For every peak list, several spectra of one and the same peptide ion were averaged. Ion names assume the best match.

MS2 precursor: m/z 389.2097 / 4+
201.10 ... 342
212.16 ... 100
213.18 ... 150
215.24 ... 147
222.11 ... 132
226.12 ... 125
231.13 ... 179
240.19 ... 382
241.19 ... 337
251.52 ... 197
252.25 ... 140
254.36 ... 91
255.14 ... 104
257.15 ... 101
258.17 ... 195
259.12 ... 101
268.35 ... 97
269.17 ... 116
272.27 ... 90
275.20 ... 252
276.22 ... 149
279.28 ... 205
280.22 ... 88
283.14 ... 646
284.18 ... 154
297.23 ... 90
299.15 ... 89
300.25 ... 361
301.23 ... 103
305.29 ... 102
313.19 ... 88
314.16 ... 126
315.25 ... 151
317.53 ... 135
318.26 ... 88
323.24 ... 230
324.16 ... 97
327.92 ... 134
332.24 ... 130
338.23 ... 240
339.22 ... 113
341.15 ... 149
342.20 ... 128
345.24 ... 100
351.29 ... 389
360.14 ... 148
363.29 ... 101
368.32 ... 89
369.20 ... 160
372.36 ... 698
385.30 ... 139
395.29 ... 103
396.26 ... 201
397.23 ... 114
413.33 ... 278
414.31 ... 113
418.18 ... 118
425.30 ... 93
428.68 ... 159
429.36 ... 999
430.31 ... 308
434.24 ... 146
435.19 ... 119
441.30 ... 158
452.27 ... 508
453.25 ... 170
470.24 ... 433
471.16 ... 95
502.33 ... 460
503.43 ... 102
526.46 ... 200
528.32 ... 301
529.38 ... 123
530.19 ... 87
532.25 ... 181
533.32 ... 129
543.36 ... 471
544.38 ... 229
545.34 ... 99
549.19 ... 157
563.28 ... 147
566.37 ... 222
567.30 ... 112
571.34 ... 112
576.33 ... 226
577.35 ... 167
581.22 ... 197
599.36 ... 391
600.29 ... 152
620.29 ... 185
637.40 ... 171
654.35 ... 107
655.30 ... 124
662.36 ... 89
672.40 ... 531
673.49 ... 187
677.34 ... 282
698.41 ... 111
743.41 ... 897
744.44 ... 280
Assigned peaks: y2+ +KK (275.20); y3+ +G (332.24); y4+ +P (429.36); y5+ +N (543.36); y6+ +E (672.40); y7+ +A (743.41); y7++ (372.36); b2+ +E(pyro)K (240.19); b3+ +T (341.15); b4+ +E (470.24); b5+ +E (599.36); b5++ (300.25); b6+ +V (698.41); b10++ (563.28); b2-H2O+ (222.11); b3-H2O+ (323.24); b4-H2O+ (452.27); a2+ (212.16); a3+ (313.19); y4+ iso1 (430.31); b4+ iso1 (471.16); y5+ iso1 (544.38); b5+ iso1 (600.29); y6+ iso1 (673.49); y7+ iso1 (744.44)
First choice: E(pyro)KTEEVIAENPGKK (prob. 0.99)
PTMs: cyclisation to pyroglutamate on E1; Molecular formula: C67H112N18O24; Calculated mass: 1552.8097 Da; Backbone bonds with an ion: 11 of 13; Taxon: Escherichia coli

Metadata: Organism of origin: Escherichia coli. Spectra were acquired by HCD fragmentation. Fragments were measured at unit resolution, so match them within 0.5 m/z.